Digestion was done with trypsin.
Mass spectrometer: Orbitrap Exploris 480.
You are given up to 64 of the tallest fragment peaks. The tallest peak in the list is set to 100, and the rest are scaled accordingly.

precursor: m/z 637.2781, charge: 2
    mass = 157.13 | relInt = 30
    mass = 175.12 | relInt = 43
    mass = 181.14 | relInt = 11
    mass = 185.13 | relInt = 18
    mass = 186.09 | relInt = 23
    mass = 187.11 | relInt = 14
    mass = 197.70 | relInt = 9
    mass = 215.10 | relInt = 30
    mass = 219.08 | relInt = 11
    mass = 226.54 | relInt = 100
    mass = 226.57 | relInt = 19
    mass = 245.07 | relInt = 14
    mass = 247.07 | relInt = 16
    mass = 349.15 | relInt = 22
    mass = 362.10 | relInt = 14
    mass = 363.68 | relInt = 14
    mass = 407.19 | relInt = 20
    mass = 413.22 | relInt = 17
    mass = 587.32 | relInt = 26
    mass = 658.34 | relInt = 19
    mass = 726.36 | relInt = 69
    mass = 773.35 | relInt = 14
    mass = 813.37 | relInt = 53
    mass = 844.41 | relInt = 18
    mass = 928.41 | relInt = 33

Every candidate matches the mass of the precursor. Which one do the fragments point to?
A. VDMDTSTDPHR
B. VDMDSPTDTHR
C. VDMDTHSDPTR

VDMDSPTDTHR, candidate B. Looking at matched b and y ions, we get 5 for A, 8 for B and 5 for C.

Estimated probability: 99%
Peak labels:
m/z 175.12: y(1)
m/z 187.11: a(2)
m/z 215.10: b(2)
m/z 219.08: int(DM-CO)
m/z 247.07: int(DM)
m/z 362.10: int(DMD)
m/z 363.68: y(6)(2+)
m/z 407.19: y(7)(2+)
m/z 413.22: y(3)
m/z 726.36: y(6)
m/z 813.37: y(7)
m/z 928.41: y(8)